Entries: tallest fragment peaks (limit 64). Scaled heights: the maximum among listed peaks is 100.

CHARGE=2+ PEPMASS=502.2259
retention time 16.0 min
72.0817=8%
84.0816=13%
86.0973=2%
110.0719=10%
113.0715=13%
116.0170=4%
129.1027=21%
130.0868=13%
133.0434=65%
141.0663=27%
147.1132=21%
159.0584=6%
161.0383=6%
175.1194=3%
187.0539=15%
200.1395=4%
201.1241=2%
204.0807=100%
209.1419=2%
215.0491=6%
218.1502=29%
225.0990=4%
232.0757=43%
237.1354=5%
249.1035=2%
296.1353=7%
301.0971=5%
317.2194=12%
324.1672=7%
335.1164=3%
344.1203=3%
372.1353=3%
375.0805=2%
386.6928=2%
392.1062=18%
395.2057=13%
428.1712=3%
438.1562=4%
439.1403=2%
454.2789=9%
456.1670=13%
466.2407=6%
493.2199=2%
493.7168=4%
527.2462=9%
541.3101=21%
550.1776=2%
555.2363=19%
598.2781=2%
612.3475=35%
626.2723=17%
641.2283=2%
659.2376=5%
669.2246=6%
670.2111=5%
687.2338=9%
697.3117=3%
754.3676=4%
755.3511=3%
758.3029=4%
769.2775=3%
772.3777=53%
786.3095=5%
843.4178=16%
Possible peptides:
1. C[Carbamidomethyl]AC[Carbamidomethyl]ASHVAK (firm)
Mass error: -0.3 ppm
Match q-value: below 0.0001
Source protein: Drebrin (Dbn1, Q9QXS6)
Taxon: Mus musculus
Measured neutral mass: 1002.437 Da
Peak annotations: 147.1132 = y1, 218.1502 = y2, 317.2194 = y3, 454.2789 = y4, 541.3101 = y5, 612.3475 = y6, 772.3777 = y7, 386.6928 = y7++, 843.4178 = y8, 232.0757 = b2, 392.1062 = b3, 550.1776 = b5, 687.2338 = b6, 344.1203 = b6++, 786.3095 = b7, 129.1027 = y1-H2O, 130.0868 = y1-NH3, 200.1395 = y2-H2O, 201.1241 = y2-NH3, 754.3676 = y7-H2O, 755.3511 = y7-NH3, 669.2246 = b6-H2O, 335.1164 = b6-H2O++, 133.0434 = a1, 204.0807 = a2, 659.2376 = a6, 493.2199 = parent-H2O++, 493.7168 = parent-NH3++, 209.1419 = internal HV-CO, 225.0990 = internal SH, 237.1354 = internal HV, 296.1353 = internal ASH, 324.1672 = internal SHV, 395.2057 = internal ASHV, 456.1670 = internal C[Carbamidomethyl]ASH, 72.0817 = immonium V, 84.0816 = immonium K-NH3, 110.0719 = immonium H

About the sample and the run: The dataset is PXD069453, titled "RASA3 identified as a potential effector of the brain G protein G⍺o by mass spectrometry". The sample is from Mus musculus. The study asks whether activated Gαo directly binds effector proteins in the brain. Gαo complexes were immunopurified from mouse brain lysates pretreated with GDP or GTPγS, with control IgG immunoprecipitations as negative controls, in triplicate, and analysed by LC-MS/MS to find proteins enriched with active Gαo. The proteins were cleaved with trypsin. Which instrument? Q Exactive Plus.